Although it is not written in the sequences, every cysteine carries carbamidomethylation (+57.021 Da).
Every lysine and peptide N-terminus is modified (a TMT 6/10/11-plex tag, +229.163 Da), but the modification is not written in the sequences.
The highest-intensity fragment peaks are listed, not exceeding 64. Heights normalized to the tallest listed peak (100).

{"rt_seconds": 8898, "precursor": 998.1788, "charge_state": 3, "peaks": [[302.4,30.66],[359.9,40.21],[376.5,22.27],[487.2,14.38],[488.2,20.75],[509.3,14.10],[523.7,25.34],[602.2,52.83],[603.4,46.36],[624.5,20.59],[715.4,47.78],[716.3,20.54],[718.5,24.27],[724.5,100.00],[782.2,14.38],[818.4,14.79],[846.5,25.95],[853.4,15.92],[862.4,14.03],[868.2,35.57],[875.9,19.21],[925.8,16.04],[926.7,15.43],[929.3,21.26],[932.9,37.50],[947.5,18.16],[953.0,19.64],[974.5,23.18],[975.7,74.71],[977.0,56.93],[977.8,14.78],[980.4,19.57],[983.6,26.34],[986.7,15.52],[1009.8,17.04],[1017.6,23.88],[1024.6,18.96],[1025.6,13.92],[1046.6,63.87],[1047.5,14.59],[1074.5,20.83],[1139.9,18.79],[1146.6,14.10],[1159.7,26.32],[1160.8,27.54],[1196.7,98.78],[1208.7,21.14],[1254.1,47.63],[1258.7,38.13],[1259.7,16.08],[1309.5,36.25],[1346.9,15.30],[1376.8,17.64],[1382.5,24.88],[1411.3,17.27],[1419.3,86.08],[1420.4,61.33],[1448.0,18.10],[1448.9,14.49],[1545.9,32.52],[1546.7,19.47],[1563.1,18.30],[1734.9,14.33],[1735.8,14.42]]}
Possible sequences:
- AGEDLMEALVTADAETEALDDARK (confident, 99%)
Modified residues: only the fixed ones
Chemical formula: C120[13C]8H212N30[15N]2O47S
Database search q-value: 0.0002
Source protein: U3 small nucleolar RNA-associated protein 12 (PAPYR_6107, A0ABQ8UIC0)
Organism: Paratrimastix pyriformis
Order taken from the database: G2-E3, T11-A12, A18-D20, A22-R23
Assigned peaks: 302.4 -> y3++, 359.9 -> y4++, 376.5 -> y1+, 487.2 -> b3+, 509.3 -> y7++, 602.2 -> b4+, 624.5 -> y9++, 715.4 -> b5+, 716.3 -> b5+ isotope, 718.5 -> y4+, 724.5 -> y11++, 782.2 -> y12++, 818.4 -> a6+, 846.5 -> b6+, 868.2 -> y14++, 947.5 -> a7+, 974.5 -> y16++, 975.7 -> b7+, 1009.8 -> y17++, 1017.6 -> y7+, 1046.6 -> b8+, 1047.5 -> b8+ isotope, 1074.5 -> y18++, 1139.9 -> y19++, 1146.6 -> y8+, 1159.7 -> b9+, 1254.1 -> y21++, 1258.7 -> b10+, 1259.7 -> b10+ isotope, 1309.5 -> b23++, 1346.9 -> y23++, 1376.8 -> y10+, 1448.0 -> y11+, 1448.9 -> y11+ isotope, 1545.9 -> b13+, 1546.7 -> b13+ isotope, 1734.9 -> y14+, 1735.8 -> y14+ isotope

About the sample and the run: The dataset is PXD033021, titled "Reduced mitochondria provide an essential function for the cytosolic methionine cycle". The analysed material came from Paratrimastix pyriformis. Recorded for this sample: material: cells; tmt channels: differential centrifugation subcellular fractions (LOPIT). The enzyme used for digestion was trypsin. How were the spectra acquired? On Orbitrap Fusion, using CID. Low-resolution MS/MS; allow 0.5 m/z on fragment masses.